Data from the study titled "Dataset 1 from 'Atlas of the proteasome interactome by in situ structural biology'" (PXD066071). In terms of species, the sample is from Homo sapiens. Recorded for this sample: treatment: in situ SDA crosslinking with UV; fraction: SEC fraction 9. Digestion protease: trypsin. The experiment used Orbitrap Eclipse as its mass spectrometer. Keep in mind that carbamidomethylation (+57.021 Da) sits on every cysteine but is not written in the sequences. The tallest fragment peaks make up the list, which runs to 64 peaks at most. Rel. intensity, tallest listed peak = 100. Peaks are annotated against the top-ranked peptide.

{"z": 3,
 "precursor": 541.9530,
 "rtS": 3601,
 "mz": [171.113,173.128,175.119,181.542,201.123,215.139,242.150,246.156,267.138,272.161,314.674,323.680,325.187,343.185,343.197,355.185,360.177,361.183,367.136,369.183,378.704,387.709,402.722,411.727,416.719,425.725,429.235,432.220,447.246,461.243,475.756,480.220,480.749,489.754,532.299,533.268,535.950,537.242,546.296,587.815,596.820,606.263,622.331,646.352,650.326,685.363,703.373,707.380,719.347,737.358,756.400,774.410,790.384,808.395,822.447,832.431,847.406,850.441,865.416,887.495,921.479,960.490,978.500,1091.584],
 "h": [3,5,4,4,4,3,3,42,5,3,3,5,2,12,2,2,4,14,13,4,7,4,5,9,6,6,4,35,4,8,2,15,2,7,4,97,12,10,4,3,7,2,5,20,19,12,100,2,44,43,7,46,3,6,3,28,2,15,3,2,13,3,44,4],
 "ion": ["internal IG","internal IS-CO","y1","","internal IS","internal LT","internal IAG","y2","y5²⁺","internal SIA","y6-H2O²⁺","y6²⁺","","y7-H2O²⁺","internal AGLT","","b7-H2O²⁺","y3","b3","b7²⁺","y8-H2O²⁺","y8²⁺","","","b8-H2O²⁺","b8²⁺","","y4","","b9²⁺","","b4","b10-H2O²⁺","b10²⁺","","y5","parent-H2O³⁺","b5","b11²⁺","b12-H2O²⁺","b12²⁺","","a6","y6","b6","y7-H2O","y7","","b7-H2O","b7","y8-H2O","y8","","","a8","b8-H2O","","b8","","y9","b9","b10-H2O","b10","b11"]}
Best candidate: DNHIGISIAGLTADAR
ID confidence: near certain, 99%
PTMs: none
Elemental formula: C68H114N22O24
Precursor error: -0.3 ppm
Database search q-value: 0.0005
Protein match: Proteasome subunit alpha type-1 (PSMA1, P25786)
Residues: 67-82